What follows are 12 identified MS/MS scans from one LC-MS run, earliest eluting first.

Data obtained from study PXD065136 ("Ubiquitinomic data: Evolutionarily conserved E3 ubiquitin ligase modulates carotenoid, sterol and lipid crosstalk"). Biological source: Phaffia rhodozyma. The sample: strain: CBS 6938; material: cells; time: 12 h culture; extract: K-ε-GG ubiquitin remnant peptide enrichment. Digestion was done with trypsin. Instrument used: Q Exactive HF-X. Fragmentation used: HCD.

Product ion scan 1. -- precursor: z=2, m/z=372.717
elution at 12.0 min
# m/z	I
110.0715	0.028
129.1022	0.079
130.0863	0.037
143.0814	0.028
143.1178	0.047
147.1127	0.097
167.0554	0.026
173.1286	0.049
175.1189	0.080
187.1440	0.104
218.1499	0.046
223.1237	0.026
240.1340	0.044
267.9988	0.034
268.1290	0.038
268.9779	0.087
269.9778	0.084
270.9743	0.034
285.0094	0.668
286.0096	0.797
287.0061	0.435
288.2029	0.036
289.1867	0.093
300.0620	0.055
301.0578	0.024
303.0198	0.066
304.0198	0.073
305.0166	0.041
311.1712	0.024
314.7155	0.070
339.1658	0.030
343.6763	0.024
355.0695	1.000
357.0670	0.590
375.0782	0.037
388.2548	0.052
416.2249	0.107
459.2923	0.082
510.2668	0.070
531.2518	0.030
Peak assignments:
| m/z | ion |
|---|---|
| 147.11 | y1 +K |
| 218.15 | y2 +A |
| 289.19 | y3 +A |
| 388.25 | y4 +V |
| 459.29 | y5 +A |
| 129.10 | y1-H2O |
| 130.09 | y1-NH3 |
| 268.13 | b3-H2O |
| 339.17 | b4-H2O |
Candidates: {"EGVAVAAK": 0.90}
Calculated monoisotopic mass: 743.4178 Da; Measured neutral mass: 743.419 Da

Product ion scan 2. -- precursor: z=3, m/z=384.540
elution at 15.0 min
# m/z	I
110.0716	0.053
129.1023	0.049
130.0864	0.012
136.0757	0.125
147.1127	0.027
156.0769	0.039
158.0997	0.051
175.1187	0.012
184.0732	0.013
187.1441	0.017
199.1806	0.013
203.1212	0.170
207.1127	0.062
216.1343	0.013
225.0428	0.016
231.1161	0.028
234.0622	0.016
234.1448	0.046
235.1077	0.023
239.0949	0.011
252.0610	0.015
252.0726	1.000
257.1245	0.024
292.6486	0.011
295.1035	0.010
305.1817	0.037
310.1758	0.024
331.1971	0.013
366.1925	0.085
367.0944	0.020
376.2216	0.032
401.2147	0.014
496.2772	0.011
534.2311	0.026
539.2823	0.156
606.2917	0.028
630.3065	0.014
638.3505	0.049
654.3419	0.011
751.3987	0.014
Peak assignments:
| m/z | ion |
|---|---|
| 147.11 | y1 +K |
| 310.18 | y2 +Y |
| 496.28 | y4 +SV |
| 654.34 | y6 +SA |
| 751.40 | y7 +P |
| 401.21 | b3 +TGK(gg) |
| 129.10 | y1-H2O |
| 130.09 | y1-NH3 |
| 136.08 | imm Y |
Candidates: {"TGK(gg)PSASVYK": 0.90}
Calculated monoisotopic mass: 1150.5982 Da; Measured neutral mass: 1150.598 Da
Further peaks fit a co-eluting peptide: MVYAASK, charge 2, m/z 385.20; its peaks: b2 231.12, y2 234.14, y3 305.18, y4 376.22, y5 539.28, y6 638.35

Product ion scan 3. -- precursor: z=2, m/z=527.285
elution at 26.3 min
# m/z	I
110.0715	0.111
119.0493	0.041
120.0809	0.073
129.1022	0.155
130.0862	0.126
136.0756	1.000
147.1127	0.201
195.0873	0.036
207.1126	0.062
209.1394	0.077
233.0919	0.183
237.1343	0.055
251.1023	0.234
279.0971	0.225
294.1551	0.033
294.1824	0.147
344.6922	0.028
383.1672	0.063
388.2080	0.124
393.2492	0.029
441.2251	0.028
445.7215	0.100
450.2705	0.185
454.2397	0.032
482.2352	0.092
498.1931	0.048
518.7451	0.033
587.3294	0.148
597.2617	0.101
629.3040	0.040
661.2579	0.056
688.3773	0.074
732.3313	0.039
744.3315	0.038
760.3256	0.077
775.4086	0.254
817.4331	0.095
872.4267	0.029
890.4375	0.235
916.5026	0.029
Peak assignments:
| m/z | ion |
|---|---|
| 817.43 | y7 |
| 916.50 | y8 +V |
| 237.13 | b2 +HV |
| 294.16 | b3 +G |
| 209.14 | a2 |
| 110.07 | imm H |
Candidates: {"HVGLLAC(cam)QR": 0.90}
Calculated monoisotopic mass: 1052.5549 Da; Measured neutral mass: 1052.555 Da
Further peaks fit a co-eluting peptide: YDSTHGVFK, charge 2, m/z 527.25; its peaks: y1 147.11, b2 279.10, y2 294.18, y3 393.25, y4 450.27, y5 587.33, b6 661.26, y6 688.38, b7 760.33, y7 775.41, y8 890.44

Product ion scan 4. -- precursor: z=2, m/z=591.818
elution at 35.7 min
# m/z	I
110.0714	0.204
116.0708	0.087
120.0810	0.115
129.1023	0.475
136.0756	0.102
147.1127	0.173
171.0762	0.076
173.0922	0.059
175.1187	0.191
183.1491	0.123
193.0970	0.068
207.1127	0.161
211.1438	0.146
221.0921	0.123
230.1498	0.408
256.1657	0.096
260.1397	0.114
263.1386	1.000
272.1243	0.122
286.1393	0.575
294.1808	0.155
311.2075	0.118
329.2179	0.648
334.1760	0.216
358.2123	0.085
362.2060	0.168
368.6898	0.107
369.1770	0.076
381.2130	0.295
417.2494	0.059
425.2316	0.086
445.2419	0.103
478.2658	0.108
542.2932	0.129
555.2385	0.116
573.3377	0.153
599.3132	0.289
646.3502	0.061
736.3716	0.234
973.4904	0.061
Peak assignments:
| m/z | ion |
|---|---|
| 147.11 | y1 +K |
| 445.24 | y5 |
| 542.29 | y6 +P |
| 599.31 | y7 +G |
| 736.37 | y8 +H |
| 368.69 | y8^2+ |
| 425.23 | y9^2+ +L |
| 221.09 | b2 +GY |
| 334.18 | b3 +L |
| 129.10 | y1-H2O |
| 263.14 | y6-NH3^2+ |
| 193.10 | a2 |
| 110.07 | imm H |
| 136.08 | imm Y |
Candidates: {"GYLLHGPPGSGK": 0.99}
Calculated monoisotopic mass: 1181.6193 Da; Measured neutral mass: 1181.621 Da

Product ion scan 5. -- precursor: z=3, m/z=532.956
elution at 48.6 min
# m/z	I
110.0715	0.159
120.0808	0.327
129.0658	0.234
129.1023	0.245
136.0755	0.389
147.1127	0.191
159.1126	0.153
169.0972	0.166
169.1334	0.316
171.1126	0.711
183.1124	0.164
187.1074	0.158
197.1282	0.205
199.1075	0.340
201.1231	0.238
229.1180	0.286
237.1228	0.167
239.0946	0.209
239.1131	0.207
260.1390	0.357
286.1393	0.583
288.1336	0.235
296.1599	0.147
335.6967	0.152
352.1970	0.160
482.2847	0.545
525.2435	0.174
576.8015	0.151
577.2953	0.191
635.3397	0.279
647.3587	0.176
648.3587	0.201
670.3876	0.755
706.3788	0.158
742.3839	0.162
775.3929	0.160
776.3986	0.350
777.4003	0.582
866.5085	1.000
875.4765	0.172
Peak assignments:
| m/z | ion |
|---|---|
| 147.11 | y1 +K |
| 635.34 | y10^2+ |
| 742.38 | y12^2+ +DV |
| 229.12 | b2 +LD |
| 129.10 | y1-H2O |
| 576.80 | y9-H2O^2+ |
| 577.30 | y9-NH3^2+ |
| 201.12 | a2 |
| 110.07 | imm H |
Candidates: {"LDVVQQVHK(gg)SMAK": 0.85}
Calculated monoisotopic mass: 1595.8454 Da; Measured neutral mass: 1595.846 Da

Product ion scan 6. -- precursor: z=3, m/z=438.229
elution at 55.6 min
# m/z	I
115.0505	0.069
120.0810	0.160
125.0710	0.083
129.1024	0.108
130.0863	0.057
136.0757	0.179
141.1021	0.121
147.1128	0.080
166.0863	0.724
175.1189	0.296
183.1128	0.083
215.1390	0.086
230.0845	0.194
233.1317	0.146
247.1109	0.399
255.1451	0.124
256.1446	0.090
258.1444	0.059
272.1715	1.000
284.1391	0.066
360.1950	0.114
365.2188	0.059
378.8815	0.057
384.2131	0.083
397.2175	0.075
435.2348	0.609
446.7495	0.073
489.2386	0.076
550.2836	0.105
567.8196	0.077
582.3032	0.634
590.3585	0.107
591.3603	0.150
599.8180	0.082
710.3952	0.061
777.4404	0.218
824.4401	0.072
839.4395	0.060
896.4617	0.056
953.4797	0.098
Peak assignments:
| m/z | ion |
|---|---|
| 175.12 | y1 +R |
| 272.17 | y2 +P |
| 435.23 | y3 +Y |
| 582.30 | y4 +F |
| 824.44 | y5 +K(gg) |
| 953.48 | y6 +E |
| 247.11 | b2 +VM(ox) |
| 360.20 | b3 +I |
| 489.24 | b4 +E |
| 255.15 | y2-NH3 |
| 183.11 | b2-CH4SO |
| 120.08 | imm F |
| 136.08 | imm Y |
Candidates: {"VM(ox)IEK(gg)FYPR": 0.99}
Calculated monoisotopic mass: 1311.6645 Da; Measured neutral mass: 1311.665 Da

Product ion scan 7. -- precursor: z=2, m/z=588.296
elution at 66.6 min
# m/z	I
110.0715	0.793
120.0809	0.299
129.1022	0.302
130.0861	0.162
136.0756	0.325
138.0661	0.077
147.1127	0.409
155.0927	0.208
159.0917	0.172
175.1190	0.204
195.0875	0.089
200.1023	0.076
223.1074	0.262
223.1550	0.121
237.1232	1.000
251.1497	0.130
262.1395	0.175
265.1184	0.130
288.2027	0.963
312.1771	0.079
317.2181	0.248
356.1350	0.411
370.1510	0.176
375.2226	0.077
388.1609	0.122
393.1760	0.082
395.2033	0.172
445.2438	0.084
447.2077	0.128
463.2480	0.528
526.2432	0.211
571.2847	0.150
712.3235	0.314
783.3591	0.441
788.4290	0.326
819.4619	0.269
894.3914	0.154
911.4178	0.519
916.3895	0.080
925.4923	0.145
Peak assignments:
| m/z | ion |
|---|---|
| 147.11 | y1 +K |
| 317.22 | y3 +GL |
| 788.43 | y7 |
| 925.49 | y8 +H |
| 463.25 | y8^2+ |
| 388.16 | b3 +SYH |
| 916.39 | b8 |
| 129.10 | y1-H2O |
| 130.09 | y1-NH3 |
| 370.15 | b3-H2O |
| 223.11 | a2 |
| 110.07 | imm H |
| 136.08 | imm Y |
| 159.09 | imm W |
Candidates: {"SYHGLWDGLK": 0.99}
Calculated monoisotopic mass: 1174.5771 Da; Measured neutral mass: 1174.577 Da
Further peaks fit a co-eluting peptide: TYQAWMGYR, charge 2, m/z 588.27; its peaks: y1 175.12, b2 265.12, b3 393.18, y3 395.20, y4 526.24, y5 712.32, y6 783.36, y7 911.42

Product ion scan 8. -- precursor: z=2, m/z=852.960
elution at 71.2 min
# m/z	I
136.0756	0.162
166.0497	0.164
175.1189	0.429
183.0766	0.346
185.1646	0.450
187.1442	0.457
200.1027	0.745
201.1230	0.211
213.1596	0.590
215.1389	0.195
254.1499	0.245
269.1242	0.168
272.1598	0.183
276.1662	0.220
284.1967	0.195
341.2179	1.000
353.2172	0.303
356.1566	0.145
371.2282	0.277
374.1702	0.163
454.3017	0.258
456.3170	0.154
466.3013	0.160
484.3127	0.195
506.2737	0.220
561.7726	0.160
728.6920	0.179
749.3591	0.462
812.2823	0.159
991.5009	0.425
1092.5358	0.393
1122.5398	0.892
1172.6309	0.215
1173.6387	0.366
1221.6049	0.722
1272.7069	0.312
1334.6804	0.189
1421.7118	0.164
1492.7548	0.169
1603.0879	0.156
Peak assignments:
| m/z | ion |
|---|---|
| 175.12 | y1 +R |
| 276.17 | y2 +T |
| 506.27 | y4 +MV |
| 749.36 | y6 +NE |
| 991.50 | y7 +K(gg) |
| 1122.54 | y8 +M |
| 561.77 | y8^2+ |
| 1221.60 | y9 +V |
| 1334.68 | y10 +L |
| 1421.71 | y11 +S |
| 1492.75 | y12 +A |
| 213.16 | b2 +VL |
| 284.20 | b3 +A |
| 371.23 | b4 +S |
| 484.31 | b5 +L |
| 353.22 | b4-H2O |
| 466.30 | b5-H2O |
| 185.16 | a2 |
| 456.32 | a5 |
| 201.12 | internal SL |
| 254.15 | internal LAS-H2O |
| 272.16 | internal LAS |
Candidates: {"VLASLVMK(gg)NEMVTR": 0.99}
Calculated monoisotopic mass: 1703.9062 Da; Measured neutral mass: 1703.905 Da

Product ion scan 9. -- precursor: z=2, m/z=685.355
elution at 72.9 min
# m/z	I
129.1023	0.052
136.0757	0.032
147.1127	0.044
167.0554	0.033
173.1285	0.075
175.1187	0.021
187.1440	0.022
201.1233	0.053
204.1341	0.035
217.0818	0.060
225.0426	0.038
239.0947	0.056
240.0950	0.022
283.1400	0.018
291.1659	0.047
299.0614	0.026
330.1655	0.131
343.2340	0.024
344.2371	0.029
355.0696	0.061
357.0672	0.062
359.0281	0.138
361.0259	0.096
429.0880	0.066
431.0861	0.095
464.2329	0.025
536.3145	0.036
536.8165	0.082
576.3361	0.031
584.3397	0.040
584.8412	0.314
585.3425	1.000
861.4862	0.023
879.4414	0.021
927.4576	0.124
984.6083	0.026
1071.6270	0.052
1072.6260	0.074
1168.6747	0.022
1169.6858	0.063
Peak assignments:
| m/z | ion |
|---|---|
| 147.11 | y1 +K |
| 927.46 | y8 |
| 464.23 | y8^2+ |
| 217.08 | b2 +TD |
| 330.17 | b3 +L |
| 129.10 | y1-H2O |
| 136.08 | imm Y |
Candidates: {"TDLLPGQTFYSK": 0.90}
Calculated monoisotopic mass: 1368.6925 Da; Measured neutral mass: 1368.695 Da

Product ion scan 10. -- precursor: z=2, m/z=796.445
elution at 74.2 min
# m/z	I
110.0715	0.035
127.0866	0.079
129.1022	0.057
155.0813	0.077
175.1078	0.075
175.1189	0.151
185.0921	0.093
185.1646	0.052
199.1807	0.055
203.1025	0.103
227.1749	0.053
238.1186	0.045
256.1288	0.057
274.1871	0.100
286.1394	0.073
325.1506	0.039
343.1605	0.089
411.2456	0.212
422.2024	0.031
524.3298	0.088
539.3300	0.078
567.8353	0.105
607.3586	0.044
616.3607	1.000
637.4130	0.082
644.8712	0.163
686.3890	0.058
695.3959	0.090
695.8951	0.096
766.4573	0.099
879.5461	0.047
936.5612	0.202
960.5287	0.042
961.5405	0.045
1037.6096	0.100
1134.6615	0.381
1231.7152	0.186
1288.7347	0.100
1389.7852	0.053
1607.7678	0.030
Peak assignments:
| m/z | ion |
|---|---|
| 175.12 | y1 +R |
| 274.19 | y2 +V |
| 411.25 | y3 +H |
| 524.33 | y4 +I |
| 637.41 | y5 +L |
| 766.46 | y6 +E |
| 879.55 | y7 +L |
| 936.56 | y8 +G |
| 1037.61 | y9 +T |
| 1134.66 | y10 +P |
| 567.84 | y10^2+ |
| 1231.72 | y11 +P |
| 616.36 | y11^2+ |
| 1288.73 | y12 +G |
| 644.87 | y12^2+ |
| 1389.79 | y13 +T |
| 695.40 | y13^2+ |
| 203.10 | b2 +TT |
| 607.36 | y11-H2O^2+ |
| 686.39 | y13-H2O^2+ |
| 185.09 | b2-H2O |
| 286.14 | b3-H2O |
| 343.16 | b4-H2O |
| 175.11 | a2 |
| 127.09 | internal GP-CO |
| 155.08 | internal GP |
| 199.18 | internal LI-CO |
| 227.17 | internal LI |
| 238.12 | internal TGP-H2O |
| 256.13 | internal TGP |
| 110.07 | imm H |
| 695.90 | y13^2+ M+1 |
Candidates: {"TTTGPPTGLELIHVR": 0.99}
Calculated monoisotopic mass: 1590.8730 Da; Measured neutral mass: 1590.875 Da

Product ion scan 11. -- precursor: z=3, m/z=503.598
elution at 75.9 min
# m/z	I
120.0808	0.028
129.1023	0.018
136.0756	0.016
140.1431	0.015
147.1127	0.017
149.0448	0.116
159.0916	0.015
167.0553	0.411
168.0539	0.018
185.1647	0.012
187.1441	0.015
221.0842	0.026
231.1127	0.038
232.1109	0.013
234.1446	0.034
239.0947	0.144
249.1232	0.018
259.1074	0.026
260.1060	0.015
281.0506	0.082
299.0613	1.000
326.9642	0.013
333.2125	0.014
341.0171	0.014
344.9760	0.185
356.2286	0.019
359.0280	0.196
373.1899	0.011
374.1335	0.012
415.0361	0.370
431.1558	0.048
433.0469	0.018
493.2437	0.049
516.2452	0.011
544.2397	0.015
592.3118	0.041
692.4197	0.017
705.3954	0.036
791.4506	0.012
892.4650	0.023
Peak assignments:
| m/z | ion |
|---|---|
| 147.11 | y1 +K |
| 234.14 | y2 +S |
| 333.21 | y3 +V |
| 493.24 | y4 +C(cam) |
| 592.31 | y5 +V |
| 705.40 | y6 +L |
| 129.10 | y1-H2O |
| 259.11 | b2-H2O |
| 374.13 | b3-H2O |
| 431.16 | b4-H2O |
| 544.24 | b5-H2O |
| 249.12 | a2 |
| 120.08 | imm F |
Candidates: {"EFDGLK(gg)LVC(cam)VSK": 0.90}
Calculated monoisotopic mass: 1507.7705 Da; Measured neutral mass: 1507.772 Da

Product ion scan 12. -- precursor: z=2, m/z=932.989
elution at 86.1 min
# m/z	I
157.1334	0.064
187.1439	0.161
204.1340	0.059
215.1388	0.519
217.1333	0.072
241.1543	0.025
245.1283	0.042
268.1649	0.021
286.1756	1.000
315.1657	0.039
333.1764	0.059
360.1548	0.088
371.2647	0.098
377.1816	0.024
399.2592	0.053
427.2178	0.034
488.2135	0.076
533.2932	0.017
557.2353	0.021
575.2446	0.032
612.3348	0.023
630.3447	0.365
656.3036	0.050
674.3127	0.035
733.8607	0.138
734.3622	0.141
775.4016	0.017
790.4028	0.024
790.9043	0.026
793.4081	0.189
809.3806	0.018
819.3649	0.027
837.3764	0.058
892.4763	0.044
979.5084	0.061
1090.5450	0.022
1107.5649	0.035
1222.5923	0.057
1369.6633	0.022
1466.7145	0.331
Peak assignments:
| m/z | ion |
|---|---|
| 204.13 | y2 +GK |
| 333.18 | y3 +E |
| 533.29 | y5 +SI |
| 630.34 | y6 +P |
| 793.41 | y7 +Y |
| 892.48 | y8 +V |
| 979.51 | y9 +S |
| 1107.56 | y10 +Q |
| 1222.59 | y11 +D |
| 1369.66 | y12 +F |
| 1466.71 | y13 +P |
| 733.86 | y13^2+ |
| 790.40 | y14^2+ +I |
| 215.14 | b2 +TL |
| 286.18 | b3 +A |
| 399.26 | b4 +I |
| 315.17 | y3-H2O |
| 612.33 | y6-H2O |
| 775.40 | y7-H2O |
| 1090.55 | y10-NH3 |
| 268.16 | b3-H2O |
| 187.14 | a2 |
| 371.26 | a4 |
| 217.13 | internal PF-CO |
| 245.13 | internal PF |
| 360.15 | internal PFD |
| 427.22 | internal PSIE |
| 488.21 | internal PFDQ |
| 575.24 | internal PFDQS |
| 674.31 | internal PFDQSV |
| 734.36 | y13^2+ M+1 |
| 790.90 | y14^2+ M+1 |
Candidates: {"TLAIPFDQSVYPSIEGK": 0.99}
Calculated monoisotopic mass: 1863.9618 Da; Measured neutral mass: 1863.963 Da